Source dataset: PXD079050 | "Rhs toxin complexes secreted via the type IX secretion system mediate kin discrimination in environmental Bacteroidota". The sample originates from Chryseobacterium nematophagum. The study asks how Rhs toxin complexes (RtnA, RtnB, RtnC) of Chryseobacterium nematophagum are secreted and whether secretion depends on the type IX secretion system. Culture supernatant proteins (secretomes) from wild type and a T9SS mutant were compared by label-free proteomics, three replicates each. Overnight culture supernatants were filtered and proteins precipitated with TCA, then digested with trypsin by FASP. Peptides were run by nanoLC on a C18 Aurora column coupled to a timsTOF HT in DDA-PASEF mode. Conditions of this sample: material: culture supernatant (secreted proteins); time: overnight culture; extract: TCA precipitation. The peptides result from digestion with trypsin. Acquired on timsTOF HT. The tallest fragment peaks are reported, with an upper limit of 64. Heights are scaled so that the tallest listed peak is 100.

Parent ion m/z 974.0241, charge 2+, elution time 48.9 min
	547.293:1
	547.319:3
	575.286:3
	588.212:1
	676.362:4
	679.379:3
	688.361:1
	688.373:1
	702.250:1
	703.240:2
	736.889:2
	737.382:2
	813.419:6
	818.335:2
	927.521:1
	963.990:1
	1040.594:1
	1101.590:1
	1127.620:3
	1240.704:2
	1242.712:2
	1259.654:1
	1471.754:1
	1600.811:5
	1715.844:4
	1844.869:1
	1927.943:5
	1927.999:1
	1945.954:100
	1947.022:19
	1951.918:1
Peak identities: 1101.590: y11; 1259.654: y13; 575.286: b5; 688.373: b6; 547.293: a5; 1947.022: p
Leading candidate: SNM[+15.9949]LIISAGGNNDLLSIAK (weak)